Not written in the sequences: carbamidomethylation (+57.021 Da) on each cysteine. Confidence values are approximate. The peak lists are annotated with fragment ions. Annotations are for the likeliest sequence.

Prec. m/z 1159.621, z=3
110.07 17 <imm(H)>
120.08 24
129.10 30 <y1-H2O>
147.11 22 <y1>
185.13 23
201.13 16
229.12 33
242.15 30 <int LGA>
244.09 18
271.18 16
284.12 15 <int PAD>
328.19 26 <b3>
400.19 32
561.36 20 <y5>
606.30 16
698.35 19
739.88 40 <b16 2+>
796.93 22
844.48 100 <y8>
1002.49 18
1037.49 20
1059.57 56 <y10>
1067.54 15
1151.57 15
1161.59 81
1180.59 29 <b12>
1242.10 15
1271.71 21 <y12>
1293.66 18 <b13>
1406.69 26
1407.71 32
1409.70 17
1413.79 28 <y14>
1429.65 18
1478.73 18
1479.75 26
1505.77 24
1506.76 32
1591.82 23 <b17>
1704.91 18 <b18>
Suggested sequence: VDLSTAAHTAVNLGAGIIAGCAAAIVSQPADTLLSK
Chance of being right: 90%
Mods: only the fixed ones; Elemental formula: C150H254N42O50S; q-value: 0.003; Protein match: Mitochondrial thiamine pyrophosphate carrier 1 (MIR1, Q5AP79); Position in protein: 207-242; Measured neutral mass: 3475.841 Da; Order not shown by the fragments: V1-L3, S4-N12, G14-G16, A19-A22, I25-V26, S27-Q28, P29-D31, T32-S35

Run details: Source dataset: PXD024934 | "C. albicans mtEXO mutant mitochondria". The origin of the sample is Candida albicans. The protein sample was treated with trypsin for digestion. Mass spectrometer LTQ Orbitrap Elite, fragmentation HCD.